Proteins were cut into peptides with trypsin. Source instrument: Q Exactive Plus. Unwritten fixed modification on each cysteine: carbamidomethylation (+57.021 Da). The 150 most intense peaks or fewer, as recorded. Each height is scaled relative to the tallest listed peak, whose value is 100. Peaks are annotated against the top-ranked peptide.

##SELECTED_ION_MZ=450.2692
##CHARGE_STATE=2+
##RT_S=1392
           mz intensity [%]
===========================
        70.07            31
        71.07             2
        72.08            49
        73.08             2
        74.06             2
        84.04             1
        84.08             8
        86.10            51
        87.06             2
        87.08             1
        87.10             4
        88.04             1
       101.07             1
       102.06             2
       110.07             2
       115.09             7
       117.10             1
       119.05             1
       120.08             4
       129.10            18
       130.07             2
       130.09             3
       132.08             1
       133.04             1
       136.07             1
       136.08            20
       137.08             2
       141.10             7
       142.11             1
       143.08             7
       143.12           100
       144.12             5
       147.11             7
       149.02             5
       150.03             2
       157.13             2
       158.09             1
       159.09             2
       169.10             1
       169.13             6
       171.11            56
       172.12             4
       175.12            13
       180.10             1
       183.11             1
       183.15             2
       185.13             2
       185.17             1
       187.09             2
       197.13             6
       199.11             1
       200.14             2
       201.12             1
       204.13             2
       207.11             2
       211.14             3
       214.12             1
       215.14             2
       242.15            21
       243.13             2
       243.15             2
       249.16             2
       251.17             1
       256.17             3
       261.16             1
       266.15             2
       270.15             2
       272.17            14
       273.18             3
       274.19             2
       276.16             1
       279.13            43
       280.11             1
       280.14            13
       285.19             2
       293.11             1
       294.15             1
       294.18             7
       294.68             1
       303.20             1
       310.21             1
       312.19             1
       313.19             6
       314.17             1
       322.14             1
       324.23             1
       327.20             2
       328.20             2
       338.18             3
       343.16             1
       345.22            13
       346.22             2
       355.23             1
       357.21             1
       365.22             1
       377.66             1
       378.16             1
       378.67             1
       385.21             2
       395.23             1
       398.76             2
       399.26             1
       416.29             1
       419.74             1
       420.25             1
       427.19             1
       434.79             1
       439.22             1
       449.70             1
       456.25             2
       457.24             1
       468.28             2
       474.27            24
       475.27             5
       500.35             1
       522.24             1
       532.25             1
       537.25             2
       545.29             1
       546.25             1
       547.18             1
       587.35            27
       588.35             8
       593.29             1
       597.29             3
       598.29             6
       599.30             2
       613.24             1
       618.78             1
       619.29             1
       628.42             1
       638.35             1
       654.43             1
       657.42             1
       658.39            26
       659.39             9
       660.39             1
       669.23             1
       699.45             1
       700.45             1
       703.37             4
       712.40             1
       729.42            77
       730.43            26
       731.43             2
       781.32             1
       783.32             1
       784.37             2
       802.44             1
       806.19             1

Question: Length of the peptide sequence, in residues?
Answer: 9 residues in total.

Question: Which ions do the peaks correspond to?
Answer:
72.08 → immonium V
73.08 → immonium V isotope
84.04 → immonium E-H2O
86.10 → immonium L/I
87.10 → immonium L/I isotope
102.06 → immonium E
115.09 → internal AA-CO
143.08 → internal AA
143.12 → a2
144.12 → a2 isotope
157.13 → internal AL-CO
158.09 → y1-NH3
171.11 → b2
172.12 → b2 isotope
175.12 → y1
185.13 → internal AL
215.14 → internal LE-CO
242.15 → b3
243.13 → internal LE
243.15 → b3 isotope
256.17 → internal AAL
274.19 → y2
285.19 → a4
294.18 → y5^2+
294.68 → y5^2+ isotope
313.19 → b4
314.17 → internal ALE
328.20 → y3-NH3
345.22 → y3
346.22 → y3 isotope
355.23 → internal VAAL
365.22 → y7^2+
385.21 → internal AALE
456.25 → y4-H2O
457.24 → y4-NH3
474.27 → y4
475.27 → y4 isotope
587.35 → y5
588.35 → y5 isotope
658.39 → y6
659.39 → y6 isotope
660.39 → y6 2nd isotope
712.40 → y7-NH3
729.42 → y7
730.43 → y7 isotope
731.43 → y7 2nd isotope

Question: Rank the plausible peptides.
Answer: AVAALEAVR 99%

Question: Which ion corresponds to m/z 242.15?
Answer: m/z 242.15 corresponds to b3, i.e. the first 3 residues (AVA), charge 1+.